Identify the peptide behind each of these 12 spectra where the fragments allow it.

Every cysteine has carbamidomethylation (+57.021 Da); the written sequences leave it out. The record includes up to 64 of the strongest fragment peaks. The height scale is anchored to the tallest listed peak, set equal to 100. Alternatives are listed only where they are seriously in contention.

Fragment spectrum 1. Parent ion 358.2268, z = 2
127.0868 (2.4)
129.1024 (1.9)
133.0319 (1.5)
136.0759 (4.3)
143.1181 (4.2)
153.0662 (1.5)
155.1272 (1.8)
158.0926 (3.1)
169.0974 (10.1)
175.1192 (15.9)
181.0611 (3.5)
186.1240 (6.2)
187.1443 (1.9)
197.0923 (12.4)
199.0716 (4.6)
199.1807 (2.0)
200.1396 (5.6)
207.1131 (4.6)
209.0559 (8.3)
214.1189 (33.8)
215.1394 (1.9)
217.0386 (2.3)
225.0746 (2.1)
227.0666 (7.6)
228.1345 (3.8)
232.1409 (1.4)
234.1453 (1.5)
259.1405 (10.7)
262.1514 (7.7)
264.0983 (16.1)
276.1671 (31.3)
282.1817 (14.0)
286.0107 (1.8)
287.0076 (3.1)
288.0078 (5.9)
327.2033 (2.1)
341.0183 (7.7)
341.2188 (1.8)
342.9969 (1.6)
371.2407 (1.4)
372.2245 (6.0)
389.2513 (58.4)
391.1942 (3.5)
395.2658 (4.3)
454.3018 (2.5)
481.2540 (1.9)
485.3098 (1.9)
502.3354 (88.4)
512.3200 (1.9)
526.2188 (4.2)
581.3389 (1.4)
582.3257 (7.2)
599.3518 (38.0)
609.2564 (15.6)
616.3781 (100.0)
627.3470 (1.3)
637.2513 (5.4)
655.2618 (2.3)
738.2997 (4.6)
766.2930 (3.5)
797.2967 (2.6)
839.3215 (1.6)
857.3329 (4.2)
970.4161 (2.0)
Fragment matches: no assignments
Putative IDs: unassigned

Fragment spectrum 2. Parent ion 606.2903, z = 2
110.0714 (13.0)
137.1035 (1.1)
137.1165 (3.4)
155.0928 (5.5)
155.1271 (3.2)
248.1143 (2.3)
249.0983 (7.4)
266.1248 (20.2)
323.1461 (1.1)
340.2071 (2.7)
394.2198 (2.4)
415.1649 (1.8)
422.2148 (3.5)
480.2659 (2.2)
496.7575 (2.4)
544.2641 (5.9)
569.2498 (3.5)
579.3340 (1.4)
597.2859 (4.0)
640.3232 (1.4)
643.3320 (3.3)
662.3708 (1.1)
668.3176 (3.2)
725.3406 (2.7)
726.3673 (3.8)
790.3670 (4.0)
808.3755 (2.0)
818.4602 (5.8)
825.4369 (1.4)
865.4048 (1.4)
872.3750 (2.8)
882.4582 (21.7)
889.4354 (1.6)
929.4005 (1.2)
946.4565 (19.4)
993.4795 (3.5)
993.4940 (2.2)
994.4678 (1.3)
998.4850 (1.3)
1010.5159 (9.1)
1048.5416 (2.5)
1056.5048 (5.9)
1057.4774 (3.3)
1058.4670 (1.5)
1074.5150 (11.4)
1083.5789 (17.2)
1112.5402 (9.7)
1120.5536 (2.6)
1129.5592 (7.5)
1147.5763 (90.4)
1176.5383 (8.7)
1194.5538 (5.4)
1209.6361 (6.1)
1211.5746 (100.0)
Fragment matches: no assignments
Putative IDs: not identified

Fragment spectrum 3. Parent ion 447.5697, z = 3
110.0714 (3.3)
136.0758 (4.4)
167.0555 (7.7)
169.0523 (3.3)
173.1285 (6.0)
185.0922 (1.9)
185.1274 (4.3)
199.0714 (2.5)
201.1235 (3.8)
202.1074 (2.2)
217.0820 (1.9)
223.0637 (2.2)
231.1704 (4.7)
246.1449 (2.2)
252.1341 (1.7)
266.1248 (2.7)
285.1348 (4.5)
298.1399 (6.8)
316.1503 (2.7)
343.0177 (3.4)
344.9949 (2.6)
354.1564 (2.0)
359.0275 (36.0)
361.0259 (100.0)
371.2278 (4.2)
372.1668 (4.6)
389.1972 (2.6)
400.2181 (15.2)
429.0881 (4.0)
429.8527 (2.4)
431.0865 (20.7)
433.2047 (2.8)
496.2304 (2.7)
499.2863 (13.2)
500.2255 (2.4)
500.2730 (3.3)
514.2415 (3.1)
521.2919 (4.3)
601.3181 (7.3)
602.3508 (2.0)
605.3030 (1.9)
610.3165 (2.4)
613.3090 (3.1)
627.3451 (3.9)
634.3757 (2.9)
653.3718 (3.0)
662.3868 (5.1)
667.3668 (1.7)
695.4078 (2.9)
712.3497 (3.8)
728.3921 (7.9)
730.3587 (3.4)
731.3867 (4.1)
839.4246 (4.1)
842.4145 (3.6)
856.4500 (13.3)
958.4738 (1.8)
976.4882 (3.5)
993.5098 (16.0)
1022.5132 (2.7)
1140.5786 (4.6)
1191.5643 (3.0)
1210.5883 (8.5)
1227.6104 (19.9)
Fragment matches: {"H immonium": 110.0714, "a2+": 173.1285, "y1+": 185.1274, "b2+": 201.1235, "SFH-H2O internal": 354.1564, "SFH internal": 372.1668, "y3+": 400.2181, "y4+": 499.2863, "SFHQ internal": 500.2255, "FHQT internal": 514.2415, "y10-H2O++": 605.3030, "y5-NH3+": 610.3165, "b5+": 613.3090, "y5+": 627.3451, "y6+": 728.3921, "y7-NH3+": 839.4246, "b7+": 842.4145, "y7+": 856.4500, "y8-NH3+": 976.4882, "y8+": 993.5098, "y9+": 1140.5786, "y10-NH3+": 1210.5883, "y10+": 1227.6104}
Putative IDs:
1. LSFHQTQVSQR(+10.01) (prob. 0.99)

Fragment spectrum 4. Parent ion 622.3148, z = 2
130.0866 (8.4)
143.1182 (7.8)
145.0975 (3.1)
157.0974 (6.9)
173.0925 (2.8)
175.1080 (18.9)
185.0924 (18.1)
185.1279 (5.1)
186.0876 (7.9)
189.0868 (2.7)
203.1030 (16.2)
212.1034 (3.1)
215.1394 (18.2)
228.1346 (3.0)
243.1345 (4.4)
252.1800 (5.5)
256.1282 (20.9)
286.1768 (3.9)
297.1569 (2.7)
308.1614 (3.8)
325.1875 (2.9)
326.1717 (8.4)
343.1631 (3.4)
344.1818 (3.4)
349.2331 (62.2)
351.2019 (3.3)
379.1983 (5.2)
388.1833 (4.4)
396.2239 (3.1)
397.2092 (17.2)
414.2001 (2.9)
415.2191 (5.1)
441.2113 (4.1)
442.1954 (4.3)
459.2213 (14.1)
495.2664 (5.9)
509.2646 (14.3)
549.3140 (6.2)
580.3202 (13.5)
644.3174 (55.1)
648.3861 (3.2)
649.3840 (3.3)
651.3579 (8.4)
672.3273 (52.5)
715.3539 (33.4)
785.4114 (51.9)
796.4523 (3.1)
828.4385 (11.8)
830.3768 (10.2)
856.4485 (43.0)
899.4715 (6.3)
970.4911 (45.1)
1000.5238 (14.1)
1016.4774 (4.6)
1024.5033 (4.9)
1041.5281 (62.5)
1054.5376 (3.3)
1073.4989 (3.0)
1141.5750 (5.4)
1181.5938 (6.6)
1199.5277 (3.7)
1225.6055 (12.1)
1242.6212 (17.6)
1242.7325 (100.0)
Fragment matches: {"TA-CO internal": 145.0975, "TA internal": 173.0925, "a2+": 175.1080, "b2-H2O+": 185.0924, "AI internal": 185.1279, "AN internal": 186.0876, "b2+": 203.1030, "y2+": 252.1800, "b3-H2O+": 256.1282, "y3+": 349.2331, "b4+": 388.1833, "b5-H2O+": 441.2113, "b5-NH3+": 442.1954, "b5+": 459.2213, "y4+": 509.2646, "y5+": 672.3273, "y6+": 785.4114, "y7+": 856.4485, "y8+": 970.4911, "y9-NH3+": 1024.5033, "y9+": 1041.5281}
Putative IDs:
1. TTANAIYCPPK(+8.01) (prob. 0.99)

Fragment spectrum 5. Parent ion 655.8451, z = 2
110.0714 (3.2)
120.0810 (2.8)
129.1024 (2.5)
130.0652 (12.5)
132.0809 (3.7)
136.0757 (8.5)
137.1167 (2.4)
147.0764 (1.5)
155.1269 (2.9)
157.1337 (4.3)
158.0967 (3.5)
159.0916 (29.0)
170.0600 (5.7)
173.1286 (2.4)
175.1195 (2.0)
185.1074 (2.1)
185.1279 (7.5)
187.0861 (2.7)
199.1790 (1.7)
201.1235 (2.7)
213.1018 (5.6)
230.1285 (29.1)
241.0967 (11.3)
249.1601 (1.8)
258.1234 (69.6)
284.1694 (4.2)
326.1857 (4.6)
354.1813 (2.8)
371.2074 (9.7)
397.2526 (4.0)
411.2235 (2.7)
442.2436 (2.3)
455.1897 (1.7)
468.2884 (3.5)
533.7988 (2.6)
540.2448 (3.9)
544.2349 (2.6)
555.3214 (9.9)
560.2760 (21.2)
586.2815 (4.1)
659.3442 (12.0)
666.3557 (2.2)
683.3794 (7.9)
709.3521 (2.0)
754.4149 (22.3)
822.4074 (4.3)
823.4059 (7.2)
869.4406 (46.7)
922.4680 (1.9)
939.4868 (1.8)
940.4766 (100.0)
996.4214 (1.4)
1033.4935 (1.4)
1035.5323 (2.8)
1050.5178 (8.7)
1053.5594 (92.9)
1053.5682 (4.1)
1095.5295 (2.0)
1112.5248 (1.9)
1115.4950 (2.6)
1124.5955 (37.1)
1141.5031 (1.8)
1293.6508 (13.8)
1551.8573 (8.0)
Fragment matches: {"y1-H2O+": 137.1167, "y1+": 155.1269, "AI-CO internal": 157.1337, "W immonium": 159.0916, "AI internal": 185.1279, "a2+": 230.1285, "b2+": 258.1234, "y2+": 284.1694, "b3+": 371.2074, "y3+": 397.2526, "b4+": 442.2436, "y4+": 468.2884, "y5+": 555.3214, "y6-NH3+": 666.3557, "y6+": 683.3794, "y7+": 754.4149, "y8+": 869.4406, "y9-H2O+": 922.4680, "y9+": 940.4766, "y10+": 1053.5682, "y11+": 1124.5955}
Putative IDs:
1. WAIADAQSAIEK(+8.01) (prob. 0.99)

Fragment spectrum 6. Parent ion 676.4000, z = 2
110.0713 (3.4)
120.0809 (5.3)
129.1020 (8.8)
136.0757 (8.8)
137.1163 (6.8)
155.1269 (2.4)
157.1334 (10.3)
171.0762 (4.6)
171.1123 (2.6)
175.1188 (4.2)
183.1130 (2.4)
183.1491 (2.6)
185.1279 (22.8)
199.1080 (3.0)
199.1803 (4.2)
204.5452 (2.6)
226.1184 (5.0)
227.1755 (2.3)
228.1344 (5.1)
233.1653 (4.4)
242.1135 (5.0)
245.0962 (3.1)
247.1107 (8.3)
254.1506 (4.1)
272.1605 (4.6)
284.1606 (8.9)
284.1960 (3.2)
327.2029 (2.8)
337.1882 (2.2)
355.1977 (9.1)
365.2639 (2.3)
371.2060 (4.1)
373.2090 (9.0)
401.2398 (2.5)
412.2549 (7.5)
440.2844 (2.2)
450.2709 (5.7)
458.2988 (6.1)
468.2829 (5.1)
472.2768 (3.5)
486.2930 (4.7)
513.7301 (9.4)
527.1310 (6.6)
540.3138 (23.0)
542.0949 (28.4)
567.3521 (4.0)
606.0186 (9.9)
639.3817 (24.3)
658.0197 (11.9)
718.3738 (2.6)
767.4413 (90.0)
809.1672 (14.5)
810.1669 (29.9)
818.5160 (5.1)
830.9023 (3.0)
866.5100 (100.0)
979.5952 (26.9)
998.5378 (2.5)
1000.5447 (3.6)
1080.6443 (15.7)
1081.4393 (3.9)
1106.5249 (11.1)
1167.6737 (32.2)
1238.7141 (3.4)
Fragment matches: {"a2+": 157.1334, "b2+": 185.1279, "VQ internal": 228.1344, "b3-H2O+": 254.1506, "b3+": 272.1605, "y2+": 284.1960, "VQV internal": 327.2029, "b4-H2O+": 355.1977, "b4+": 373.2090, "STLV internal": 401.2398, "y3+": 412.2549, "LVQV internal": 440.2844, "a5+": 458.2988, "b5-H2O+": 468.2829, "b5+": 486.2930, "y4+": 540.3138, "b6-H2O+": 567.3521, "y5+": 639.3817, "y6+": 767.4413, "y7+": 866.5100, "y8+": 979.5952, "y9+": 1080.6443, "b11+": 1167.6737, "y11+": 1238.7141}
Putative IDs:
1. LASTLVQVQQVR(+10.01) (prob. 0.99)

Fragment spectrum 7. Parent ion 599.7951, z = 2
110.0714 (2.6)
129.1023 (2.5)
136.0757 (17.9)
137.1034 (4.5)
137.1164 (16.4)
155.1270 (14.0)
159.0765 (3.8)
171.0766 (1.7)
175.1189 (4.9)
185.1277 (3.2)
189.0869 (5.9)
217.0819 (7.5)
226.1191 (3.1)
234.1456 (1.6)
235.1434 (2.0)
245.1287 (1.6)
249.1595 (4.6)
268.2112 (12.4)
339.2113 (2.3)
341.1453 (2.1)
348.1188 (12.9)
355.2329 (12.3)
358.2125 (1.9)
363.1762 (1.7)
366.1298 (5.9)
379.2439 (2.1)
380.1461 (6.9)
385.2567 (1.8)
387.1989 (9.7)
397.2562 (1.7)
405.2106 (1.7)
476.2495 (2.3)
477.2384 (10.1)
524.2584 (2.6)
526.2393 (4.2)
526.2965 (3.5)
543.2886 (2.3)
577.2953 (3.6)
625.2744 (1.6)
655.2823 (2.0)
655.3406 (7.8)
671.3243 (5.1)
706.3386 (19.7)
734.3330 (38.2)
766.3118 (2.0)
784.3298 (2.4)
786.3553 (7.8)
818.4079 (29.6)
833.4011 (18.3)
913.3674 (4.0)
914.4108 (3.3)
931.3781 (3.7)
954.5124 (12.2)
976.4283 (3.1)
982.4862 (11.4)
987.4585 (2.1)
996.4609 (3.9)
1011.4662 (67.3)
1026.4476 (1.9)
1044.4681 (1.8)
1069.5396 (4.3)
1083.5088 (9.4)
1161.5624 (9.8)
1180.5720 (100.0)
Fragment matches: {"Y immonium": 136.0757, "y1-H2O+": 137.1164, "y1+": 155.1270, "a2+": 217.0819, "y2+": 268.2112, "b3-H2O+": 363.1762, "y3-H2O+": 379.2439, "y3+": 397.2562, "b4-H2O+": 526.2393, "y4+": 526.2965, "b5-H2O+": 655.2823, "y5+": 655.3406, "b6-H2O+": 784.3298, "y6+": 818.4079, "b7-H2O+": 913.3674, "b7+": 931.3781, "y7+": 954.5124, "b8-H2O+": 1026.4476, "b8+": 1044.4681, "y8+": 1069.5396}
Putative IDs:
1. EDK(+8.01)YEEEIK(+8.01) (prob. 0.99)

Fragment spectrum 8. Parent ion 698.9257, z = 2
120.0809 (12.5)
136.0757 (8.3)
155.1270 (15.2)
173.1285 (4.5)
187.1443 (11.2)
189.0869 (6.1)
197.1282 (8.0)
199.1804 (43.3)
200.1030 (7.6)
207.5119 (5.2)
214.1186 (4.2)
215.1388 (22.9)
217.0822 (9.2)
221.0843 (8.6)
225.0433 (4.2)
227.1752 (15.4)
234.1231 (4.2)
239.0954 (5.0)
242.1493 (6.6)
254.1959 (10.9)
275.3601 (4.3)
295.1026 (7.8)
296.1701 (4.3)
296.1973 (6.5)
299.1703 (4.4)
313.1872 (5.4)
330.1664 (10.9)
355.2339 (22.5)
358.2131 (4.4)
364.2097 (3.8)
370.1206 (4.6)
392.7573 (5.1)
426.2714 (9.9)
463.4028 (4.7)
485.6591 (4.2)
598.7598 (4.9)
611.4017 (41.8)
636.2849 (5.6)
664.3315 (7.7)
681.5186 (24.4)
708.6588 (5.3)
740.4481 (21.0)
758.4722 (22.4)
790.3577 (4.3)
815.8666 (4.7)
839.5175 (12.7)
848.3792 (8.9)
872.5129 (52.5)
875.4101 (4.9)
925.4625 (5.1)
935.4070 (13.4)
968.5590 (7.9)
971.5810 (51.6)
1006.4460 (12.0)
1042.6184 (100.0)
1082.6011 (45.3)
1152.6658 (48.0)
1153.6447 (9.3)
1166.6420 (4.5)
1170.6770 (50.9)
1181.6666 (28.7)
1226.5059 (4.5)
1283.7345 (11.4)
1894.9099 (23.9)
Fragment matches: {"F immonium": 120.0809, "y1+": 155.1270, "a2+": 199.1804, "QA internal": 200.1030, "VN internal": 214.1186, "b2+": 227.1752, "LQ internal": 242.1493, "y2+": 254.1959, "QAV internal": 299.1703, "LQA internal": 313.1872, "b3+": 355.2339, "PFL internal": 358.2131, "b4+": 426.2714, "y5+": 611.4017, "y6+": 758.4722, "y7+": 872.5129, "y8+": 971.5810, "y9+": 1042.6184, "y10-NH3+": 1153.6447, "y10+": 1170.6770}
Putative IDs:
1. ILQAVNFPFLVK(+8.01) (prob. 0.99)

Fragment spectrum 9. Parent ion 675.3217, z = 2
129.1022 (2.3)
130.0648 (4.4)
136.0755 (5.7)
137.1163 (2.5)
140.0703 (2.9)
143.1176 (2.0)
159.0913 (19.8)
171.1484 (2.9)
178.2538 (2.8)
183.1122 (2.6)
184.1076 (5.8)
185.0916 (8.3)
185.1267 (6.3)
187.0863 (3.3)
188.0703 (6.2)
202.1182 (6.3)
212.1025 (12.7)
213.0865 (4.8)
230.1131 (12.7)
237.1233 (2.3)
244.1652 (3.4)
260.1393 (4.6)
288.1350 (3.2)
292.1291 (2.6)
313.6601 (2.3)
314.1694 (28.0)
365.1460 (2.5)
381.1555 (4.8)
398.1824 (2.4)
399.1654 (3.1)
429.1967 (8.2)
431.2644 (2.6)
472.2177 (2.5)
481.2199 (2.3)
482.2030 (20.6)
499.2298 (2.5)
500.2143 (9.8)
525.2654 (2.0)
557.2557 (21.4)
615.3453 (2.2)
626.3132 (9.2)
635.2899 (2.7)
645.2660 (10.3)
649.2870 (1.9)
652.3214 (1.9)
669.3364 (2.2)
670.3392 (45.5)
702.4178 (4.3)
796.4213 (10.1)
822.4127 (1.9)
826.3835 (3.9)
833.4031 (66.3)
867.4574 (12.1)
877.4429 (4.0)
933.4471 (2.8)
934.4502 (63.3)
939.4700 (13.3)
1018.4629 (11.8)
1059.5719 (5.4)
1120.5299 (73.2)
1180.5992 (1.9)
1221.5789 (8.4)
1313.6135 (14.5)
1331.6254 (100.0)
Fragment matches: {"Y immonium": 136.0755, "W immonium": 159.0913, "y1+": 185.1267, "a2+": 202.1182, "b2-H2O+": 212.1025, "b2-NH3+": 213.0865, "b2+": 230.1131, "TW-CO internal": 260.1393, "TW internal": 288.1350, "y2+": 314.1694, "b3-H2O+": 398.1824, "b3-NH3+": 399.1654, "y3+": 429.1967, "b4-H2O+": 499.2298, "b4-NH3+": 500.2143, "y4+": 557.2557, "y5+": 670.3392, "y6+": 833.4031, "y7+": 934.4502, "b8-H2O+": 1018.4629, "y8+": 1120.5299, "y9+": 1221.5789}
Putative IDs:
1. QTWTYLQDER(+10.01) (prob. 0.99)

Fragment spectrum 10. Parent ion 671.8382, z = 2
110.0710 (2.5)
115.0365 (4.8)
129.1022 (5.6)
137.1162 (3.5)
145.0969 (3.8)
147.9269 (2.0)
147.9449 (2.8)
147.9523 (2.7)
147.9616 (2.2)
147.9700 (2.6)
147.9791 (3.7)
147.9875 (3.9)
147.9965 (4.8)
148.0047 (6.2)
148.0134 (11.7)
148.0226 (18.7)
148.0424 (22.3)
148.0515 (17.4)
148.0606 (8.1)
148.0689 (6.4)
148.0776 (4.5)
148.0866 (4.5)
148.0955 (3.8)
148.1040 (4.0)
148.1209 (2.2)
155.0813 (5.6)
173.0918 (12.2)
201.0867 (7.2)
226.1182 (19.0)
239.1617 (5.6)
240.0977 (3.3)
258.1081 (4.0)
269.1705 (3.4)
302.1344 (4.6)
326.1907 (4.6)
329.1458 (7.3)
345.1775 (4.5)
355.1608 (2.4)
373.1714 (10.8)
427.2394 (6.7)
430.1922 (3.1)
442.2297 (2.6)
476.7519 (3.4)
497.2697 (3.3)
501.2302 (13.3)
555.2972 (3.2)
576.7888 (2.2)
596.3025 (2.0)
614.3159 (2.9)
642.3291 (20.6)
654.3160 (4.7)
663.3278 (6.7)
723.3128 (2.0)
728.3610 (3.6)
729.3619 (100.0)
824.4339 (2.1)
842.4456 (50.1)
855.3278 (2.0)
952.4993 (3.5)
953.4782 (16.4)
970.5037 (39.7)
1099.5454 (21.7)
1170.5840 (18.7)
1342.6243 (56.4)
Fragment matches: {"y1-H2O+": 137.1162, "a2+": 145.0969, "b2-H2O+": 155.0813, "b2+": 173.0918, "AE internal": 201.0867, "b3-H2O+": 226.1182, "EQ-H2O internal": 240.0977, "EQ internal": 258.1081, "y2+": 269.1705, "TAE internal": 302.1344, "y3+": 326.1907, "AEQ internal": 329.1458, "a4+": 345.1775, "b4-H2O+": 355.1608, "b4+": 373.1714, "y4+": 427.2394, "TAEQ internal": 430.1922, "AEQI internal": 442.2297, "y9-H2O++": 476.7519, "b5+": 501.2302, "y5+": 555.2972, "y11-H2O++": 576.7888, "b6-H2O+": 596.3025, "b6+": 614.3159, "y6+": 642.3291, "precursor-NH3++": 663.3278, "y7+": 729.3619, "y8-H2O+": 824.4339, "y8+": 842.4456, "y9-H2O+": 952.4993, "y9-NH3+": 953.4782, "y9+": 970.5037, "y10+": 1099.5454, "y11+": 1170.5840}
Putative IDs:
1. ATAEQISSQTGNK(+8.01) (prob. 0.99)

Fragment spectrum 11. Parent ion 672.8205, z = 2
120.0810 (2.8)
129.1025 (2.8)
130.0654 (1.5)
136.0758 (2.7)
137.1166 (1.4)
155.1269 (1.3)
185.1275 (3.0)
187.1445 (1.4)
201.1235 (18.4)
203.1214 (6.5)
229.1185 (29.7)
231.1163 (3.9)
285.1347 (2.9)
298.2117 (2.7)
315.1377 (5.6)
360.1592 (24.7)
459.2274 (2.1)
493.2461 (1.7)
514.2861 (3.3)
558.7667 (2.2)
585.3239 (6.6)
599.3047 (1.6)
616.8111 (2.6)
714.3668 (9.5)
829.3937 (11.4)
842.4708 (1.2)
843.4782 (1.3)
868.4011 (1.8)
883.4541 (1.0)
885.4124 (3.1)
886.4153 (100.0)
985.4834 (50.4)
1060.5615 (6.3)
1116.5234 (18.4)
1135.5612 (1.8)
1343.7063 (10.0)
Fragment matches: {"y1+": 185.1275, "a2+": 201.1235, "MV-CO internal": 203.1214, "b2+": 229.1185, "MV internal": 231.1163, "y2+": 298.2117, "b3+": 360.1592, "b4+": 459.2274, "y9++": 493.2461, "y4+": 514.2861, "y10++": 558.7667, "y5+": 585.3239, "y6+": 714.3668, "y7+": 829.3937, "y8-H2O+": 868.4011, "y8+": 886.4153, "y9+": 985.4834, "y10+": 1116.5234}
Putative IDs:
1. DLMVGDEASELR(+10.01) (prob. 0.99)

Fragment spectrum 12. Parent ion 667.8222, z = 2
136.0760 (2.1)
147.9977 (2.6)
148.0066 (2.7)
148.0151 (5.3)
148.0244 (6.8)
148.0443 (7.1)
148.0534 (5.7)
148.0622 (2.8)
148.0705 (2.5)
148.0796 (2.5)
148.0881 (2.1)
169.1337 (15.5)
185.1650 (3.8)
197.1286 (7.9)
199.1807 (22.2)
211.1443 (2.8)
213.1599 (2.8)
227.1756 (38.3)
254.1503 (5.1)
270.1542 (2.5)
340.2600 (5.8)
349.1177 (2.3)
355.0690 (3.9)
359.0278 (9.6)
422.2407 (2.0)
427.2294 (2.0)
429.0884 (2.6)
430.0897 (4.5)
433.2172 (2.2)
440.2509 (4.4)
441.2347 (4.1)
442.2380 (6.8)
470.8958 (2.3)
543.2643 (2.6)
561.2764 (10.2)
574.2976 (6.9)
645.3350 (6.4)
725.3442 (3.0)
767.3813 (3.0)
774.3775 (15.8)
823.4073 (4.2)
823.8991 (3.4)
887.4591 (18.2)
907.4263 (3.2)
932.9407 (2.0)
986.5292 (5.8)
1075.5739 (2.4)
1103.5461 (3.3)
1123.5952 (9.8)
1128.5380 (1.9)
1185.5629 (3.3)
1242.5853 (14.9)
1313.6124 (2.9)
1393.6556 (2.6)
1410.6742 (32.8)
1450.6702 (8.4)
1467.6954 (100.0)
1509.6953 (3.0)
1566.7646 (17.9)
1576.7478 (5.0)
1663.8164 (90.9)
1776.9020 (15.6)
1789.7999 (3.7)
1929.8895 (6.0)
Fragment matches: {"b3+": 349.1177, "y4+": 427.2294, "b5-H2O+": 543.2643, "b5+": 561.2764, "y5+": 574.2976, "y6+": 645.3350, "y7+": 774.3775, "y8+": 887.4591, "y9+": 986.5292}
Putative IDs:
1. STCVLEAFGNAR(+10.01) (prob. 0.85)

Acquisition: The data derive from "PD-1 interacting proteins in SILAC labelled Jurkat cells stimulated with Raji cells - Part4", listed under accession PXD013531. In terms of species, the sample is from Homo sapiens. The study identifies proteins that interact with PD-1 in Jurkat T cells expressing Twin-Strep-tagged PD-1 after contact with SILAC heavy-labelled Raji B cells, expressing or lacking PD-L1, that present the superantigen SEE. Cells were analysed before stimulation and after 2 min of stimulation, in three independent replicates. Cleavage enzyme: trypsin. Note that the instrument was Orbitrap Fusion Lumos. Fragment m/z values are singly charged equivalents where a charge could be assigned, and as recorded otherwise.